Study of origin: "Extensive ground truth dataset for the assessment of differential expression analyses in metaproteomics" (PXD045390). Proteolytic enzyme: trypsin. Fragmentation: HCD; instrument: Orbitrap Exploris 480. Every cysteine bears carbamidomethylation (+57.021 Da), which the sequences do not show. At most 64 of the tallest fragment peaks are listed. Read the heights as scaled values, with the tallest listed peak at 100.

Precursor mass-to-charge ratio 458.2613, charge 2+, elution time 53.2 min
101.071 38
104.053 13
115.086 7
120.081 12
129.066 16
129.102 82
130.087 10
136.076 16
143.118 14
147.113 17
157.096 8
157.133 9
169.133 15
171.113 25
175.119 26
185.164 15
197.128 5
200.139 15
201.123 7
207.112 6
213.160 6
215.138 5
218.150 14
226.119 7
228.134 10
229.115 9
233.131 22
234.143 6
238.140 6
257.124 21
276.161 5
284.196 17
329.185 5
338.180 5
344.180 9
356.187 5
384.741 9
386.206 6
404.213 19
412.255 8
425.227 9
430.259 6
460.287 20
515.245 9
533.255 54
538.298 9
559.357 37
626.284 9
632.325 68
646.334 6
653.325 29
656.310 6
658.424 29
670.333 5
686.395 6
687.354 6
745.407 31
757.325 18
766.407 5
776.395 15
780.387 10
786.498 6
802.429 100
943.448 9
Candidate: LGLVEGEAK
P(correct): 99%
Modifications: none
Matched intensity: 47%
Measured neutral mass: 914.508 Da
Order taken from the database: G6-E7
Ion assignments:
m/z 147.11: y1
m/z 218.15: y2
m/z 404.21: y4
m/z 533.26: y5
m/z 632.33: y6
m/z 745.41: y7
m/z 802.43: y8
m/z 171.11: b2
m/z 284.20: b3
m/z 129.10: y1-18
m/z 130.09: y1-17
m/z 200.14: y2-18
m/z 201.12: y2-17
m/z 329.19: y3-18
m/z 386.21: y4-18
m/z 515.25: y5-18
m/z 143.12: a2
Another precursor seems to contribute: GAQVVALTR, charge 2, m/z 457.77; its peaks: b2 129.07, y1 175.12, b3 257.12, y4 460.29, y5 559.36, y6 658.42